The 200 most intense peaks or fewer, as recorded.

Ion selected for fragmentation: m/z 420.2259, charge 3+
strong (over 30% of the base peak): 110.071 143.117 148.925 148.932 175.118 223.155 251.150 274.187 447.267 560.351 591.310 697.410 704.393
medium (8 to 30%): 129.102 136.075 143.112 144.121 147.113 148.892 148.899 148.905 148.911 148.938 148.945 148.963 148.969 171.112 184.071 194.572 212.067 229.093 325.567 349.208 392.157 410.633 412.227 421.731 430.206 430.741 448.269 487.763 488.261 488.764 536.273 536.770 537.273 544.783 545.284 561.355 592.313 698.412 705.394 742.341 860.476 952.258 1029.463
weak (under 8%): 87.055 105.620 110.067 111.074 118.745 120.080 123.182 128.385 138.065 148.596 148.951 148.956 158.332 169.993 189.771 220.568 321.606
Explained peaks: 175.118 y1 +R, 447.267 y4 +SGK, 560.351 y5 +I, 697.410 y6 +H, 349.208 y6 2+, 860.476 y7 +Y, 430.741 y7 2+, 487.763 y8 2+ +N, 544.783 y9 2+ +N, 171.112 b2 +AV, 536.273 y9-NH3 2+, 143.117 a2, 392.157 int(NNY), 87.055 Imm-N, 110.071 Imm-H, 136.075 Imm-Y, 111.074 Imm-H M+1, 144.121 a2 M+1, 448.269 y4 M+1, 488.261 y8 2+ M+1, 488.764 y8 2+ M+2, 545.284 y9 2+ M+1, 561.355 y5 M+1, 698.412 y6 M+1
Proposed sequence: AVNNYHISGKR
Confidence in the match: 99%
Not ruled out: nothing close
Modifications: none; Theoretical neutral mass: 1257.6578 Da; Precursor error: -1.5 ppm; Bond coverage: 7 of 10; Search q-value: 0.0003; Neutral mass: 1257.656 Da

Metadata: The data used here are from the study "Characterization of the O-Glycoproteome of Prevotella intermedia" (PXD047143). The sample was obtained from Prevotella intermedia ATCC 25611 = DSM 20706. Sample conditions: strain: ATCC 25611. The proteins had been digested by trypsin. The instrument in this experiment was Orbitrap Fusion Lumos.